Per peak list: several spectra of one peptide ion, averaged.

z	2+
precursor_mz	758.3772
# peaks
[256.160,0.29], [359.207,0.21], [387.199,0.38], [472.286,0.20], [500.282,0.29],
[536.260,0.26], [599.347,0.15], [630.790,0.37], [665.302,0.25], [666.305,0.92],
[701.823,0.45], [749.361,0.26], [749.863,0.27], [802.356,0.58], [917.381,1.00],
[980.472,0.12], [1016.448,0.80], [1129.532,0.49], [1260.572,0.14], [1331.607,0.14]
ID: LAAMLVDHESQSSK (confident, 99%)
Modified residues: none
Formula: C63H106N18O23S
Share of listed intensity explained: 100%
Cleavages seen: 9 of 13
Order not fixed by the main ion series: S10-K14
Fragment assignments: 256.16 [b3]; 359.21 [a4]; 387.20 [b4]; 472.29 [a5]; 500.28 [b5]; 536.26 [y5]; 599.35 [b6]; 630.79 [y11^2+]; 665.30 [y6]; 666.31 [y12^2+]; 701.82 [y13^2+]; 749.36 [precursor-18^2+]; 749.86 [precursor-18^2+ M+1]; 802.36 [y7]; 917.38 [y8]; 980.47 [b9]; 1016.45 [y9]; 1129.53 [y10]; 1260.57 [y11]; 1331.61 [y12]

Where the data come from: The sample is from Zea mays. Fragmented by CID.